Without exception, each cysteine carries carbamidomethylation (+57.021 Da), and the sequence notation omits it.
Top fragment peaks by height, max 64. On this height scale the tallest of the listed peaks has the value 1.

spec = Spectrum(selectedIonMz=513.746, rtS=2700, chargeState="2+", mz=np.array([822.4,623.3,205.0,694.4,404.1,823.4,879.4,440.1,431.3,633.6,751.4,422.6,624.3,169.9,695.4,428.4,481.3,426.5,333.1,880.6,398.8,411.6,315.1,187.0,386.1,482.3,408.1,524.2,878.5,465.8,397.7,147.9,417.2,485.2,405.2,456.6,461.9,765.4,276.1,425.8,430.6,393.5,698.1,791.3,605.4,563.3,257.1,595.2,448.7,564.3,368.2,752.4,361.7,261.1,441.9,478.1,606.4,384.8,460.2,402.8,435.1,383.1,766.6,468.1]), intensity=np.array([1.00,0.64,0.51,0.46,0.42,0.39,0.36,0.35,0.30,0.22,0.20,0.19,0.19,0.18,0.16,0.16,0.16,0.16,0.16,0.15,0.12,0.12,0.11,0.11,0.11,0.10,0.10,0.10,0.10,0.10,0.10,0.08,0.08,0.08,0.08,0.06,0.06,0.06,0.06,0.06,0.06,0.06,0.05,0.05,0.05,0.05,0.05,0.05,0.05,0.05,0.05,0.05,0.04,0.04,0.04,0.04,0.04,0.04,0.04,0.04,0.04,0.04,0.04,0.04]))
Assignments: y1 +E at 147.9 | y2 +G at 205.0 | y3 +A at 276.1 | y4 +G at 333.1 | y5 +A at 404.1 | y9^2 at 441.9 | b5 at 524.2 | b6 +V at 623.3 | b7 +A at 694.4 | b8 +G at 751.4 | b9 +A at 822.4 | b10 +G at 879.4 | b10^2 at 440.1 | y2-18 at 187.0 | y4-18 at 315.1 | y5-18 at 386.1 | y6-18 at 485.2 | a4 at 383.1 | y5 isotope at 405.2 | b6 isotope at 624.3 | b7 isotope at 695.4 | b8 isotope at 752.4 | b9 isotope at 823.4 | b10 isotope at 880.6
Potential peptides:
- SGEHIVAGAGE: near certain
PTMs: none
Intensity explained: 63%
Source protein: Elongation factor 2 (eft201, O14460)
Residues: 525-535
Taxon: Schizosaccharomyces pombe
Measured neutral mass: 1025.477 Da

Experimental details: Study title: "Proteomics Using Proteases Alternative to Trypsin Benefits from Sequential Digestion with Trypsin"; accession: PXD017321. The sample comes from Schizosaccharomyces pombe OY26. Experimental condition: strain: oy26; material: whole cell lysate; extract: in-gel digest with GluC. Proteins were subjected to digestion with Glu-C. Fragment spectra were generated by CID and measured on LTQ Orbitrap Elite. Expect fragment mass errors of up to 0.5 m/z.